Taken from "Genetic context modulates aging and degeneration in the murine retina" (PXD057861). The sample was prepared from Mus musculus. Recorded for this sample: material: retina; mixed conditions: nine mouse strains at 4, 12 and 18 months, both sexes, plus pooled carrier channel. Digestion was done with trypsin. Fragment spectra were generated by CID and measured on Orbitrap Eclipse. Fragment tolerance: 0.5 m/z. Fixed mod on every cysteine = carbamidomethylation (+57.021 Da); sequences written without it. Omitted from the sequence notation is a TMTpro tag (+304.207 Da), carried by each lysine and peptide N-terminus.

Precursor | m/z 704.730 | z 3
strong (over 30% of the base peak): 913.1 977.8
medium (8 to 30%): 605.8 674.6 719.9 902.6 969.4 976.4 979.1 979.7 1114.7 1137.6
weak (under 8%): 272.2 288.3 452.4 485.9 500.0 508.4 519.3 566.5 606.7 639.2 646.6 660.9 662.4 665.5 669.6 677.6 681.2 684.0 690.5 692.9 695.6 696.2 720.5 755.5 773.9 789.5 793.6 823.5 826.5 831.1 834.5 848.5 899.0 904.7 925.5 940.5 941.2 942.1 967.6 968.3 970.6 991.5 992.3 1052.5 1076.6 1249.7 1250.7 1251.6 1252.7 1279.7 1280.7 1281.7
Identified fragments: 288.3 -> y2+, 674.6 -> y5+, 789.5 -> y6+, 902.6 -> y7+, 1114.7 -> y9+, 831.1 -> y11++, 452.4 -> b1+, 500.0 -> b3++, 605.8 -> b5++, 662.4 -> b6++, 719.9 -> b7++, 755.5 -> b8++, 848.5 -> b9++, 913.1 -> b10++, 969.4 -> b11++
Shortlist:
1) FNKPDIDAWELR, 99%
Mods: only the fixed ones
Calculated monoisotopic mass: 2111.1661 Da
Cleavages seen: 9 of 11
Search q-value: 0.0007
Protein match: Cytochrome c oxidase subunit 5A, mitochondrial (Cox5a, P12787)
Precursor neutral mass: 2111.168 Da